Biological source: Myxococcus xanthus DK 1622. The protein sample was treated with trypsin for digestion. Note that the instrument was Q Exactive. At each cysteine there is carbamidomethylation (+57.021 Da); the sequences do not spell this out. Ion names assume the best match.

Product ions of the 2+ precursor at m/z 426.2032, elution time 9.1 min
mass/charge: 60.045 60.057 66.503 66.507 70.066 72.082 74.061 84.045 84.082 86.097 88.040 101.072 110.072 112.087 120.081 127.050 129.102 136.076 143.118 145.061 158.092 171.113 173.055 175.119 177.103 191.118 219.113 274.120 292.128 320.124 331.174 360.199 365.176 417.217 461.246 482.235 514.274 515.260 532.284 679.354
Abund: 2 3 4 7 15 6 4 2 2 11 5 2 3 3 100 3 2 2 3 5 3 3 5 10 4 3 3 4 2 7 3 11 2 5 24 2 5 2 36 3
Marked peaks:
- 175.119: y1+ +R
- 360.199: y3+ +GQ
- 461.246: y4+ +T
- 532.284: y5+ +A
- 679.354: y6+ +F
- 173.055: b2+ +DG
- 320.124: b3+ +F
- 158.092: y1-NH3+
- 514.274: y5-H2O+
- 515.260: y5-NH3+
- 331.174: y6-H2O++
- 88.040: a1+
- 145.061: a2+
- 292.128: a3+
- 191.118: int(FA-CO)
- 219.113: int(FA)
- 74.061: immonium T
- 84.045: immonium Q-NH3
- 101.072: immonium Q
- 112.087: immonium R-NH3
- 120.081: immonium F
Call: DGFATGQR
Assignment confidence: 99%
Other contenders: none found
Formula: C35H54N12O13 | Calculated mass: 850.3933 Da | Mass error: -1.7 ppm | Explained intensity: 75% | Cleavages seen: 5 of 7 | Organism: Myxococcus xanthus | Order not shown by the fragments: D1-G2, G6-Q7